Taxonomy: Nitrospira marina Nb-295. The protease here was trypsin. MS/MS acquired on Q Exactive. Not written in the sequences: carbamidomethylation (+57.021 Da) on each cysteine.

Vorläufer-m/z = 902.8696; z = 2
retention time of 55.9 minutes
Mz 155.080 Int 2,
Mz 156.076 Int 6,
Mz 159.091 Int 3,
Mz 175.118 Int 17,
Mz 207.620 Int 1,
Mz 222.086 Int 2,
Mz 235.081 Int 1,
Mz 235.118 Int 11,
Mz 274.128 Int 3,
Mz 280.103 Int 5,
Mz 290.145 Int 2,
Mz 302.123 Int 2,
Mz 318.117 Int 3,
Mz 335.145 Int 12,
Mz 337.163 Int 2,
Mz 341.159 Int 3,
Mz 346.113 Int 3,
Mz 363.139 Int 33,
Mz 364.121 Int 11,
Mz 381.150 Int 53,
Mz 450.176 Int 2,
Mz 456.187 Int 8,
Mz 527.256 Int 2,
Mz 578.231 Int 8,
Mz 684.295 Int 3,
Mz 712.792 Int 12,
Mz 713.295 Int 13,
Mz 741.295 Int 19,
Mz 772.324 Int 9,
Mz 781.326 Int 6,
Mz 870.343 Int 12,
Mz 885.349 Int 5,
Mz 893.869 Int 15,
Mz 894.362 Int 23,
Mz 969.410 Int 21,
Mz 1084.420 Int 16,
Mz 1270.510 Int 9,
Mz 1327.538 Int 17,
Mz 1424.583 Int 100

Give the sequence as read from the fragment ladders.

Charge 2+ and m/z 902.8696 put the neutral mass of the precursor at 1803.725 Da.

Stepping through the y ions from the C-terminus, beginning from water plus a proton (19.018):
y1 175.118: +156.100 = R
y2 290.145: +115.027 = D
y3 450.176: +160.031 = C(+57.02)
y ion 578.231: +128.055 = a gap that may be Q, or A + G (this step gives no order)
y ion 741.295: +163.064 = Y
y ion 870.343: +129.048 = E
y ion 969.410: +99.067 = V
y ion 1084.420: +115.010 = D
y ion 1270.510: +186.090 = W
y ion 1327.538: +57.028 = G
y ion 1424.583: +97.045 = P
From: last y ion; to: whole peptide (MH+); difference: 380.15 = unidentified residues

Together the steps give [380.15]PGWDVEY[128.055]CDR, with each open stretch written as its mass.

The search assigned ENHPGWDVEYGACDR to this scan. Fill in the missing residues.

380.15 = ENH (calculated 380.144)
128.055 = GA (calculated 128.059)
Its calculated mass is 1803.727 Da, and the precursor gives 1803.725.

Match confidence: 0.99
Assignments: y1+ (175.118), y2+ (290.145), y3+ (450.176), y5+ (578.231), y6+ (741.295), y7+ (870.343), y8+ (969.410), y9+ (1084.420), y10+ (1270.510), y11+ (1327.538), y12+ (1424.583), y12++ (712.792), y13++ (781.326), b3+ (381.150), y13-H2O++ (772.324), b3-H2O+ (363.139), b3-NH3+ (364.121), precursor-H2O++ (893.869), precursor-NH3++ (894.362), int PG (155.080), int HP (235.118), int PGW (341.159), int PGWD (456.187), int PGWDVE (684.295), imm W (159.091), y12++ isotope (713.295)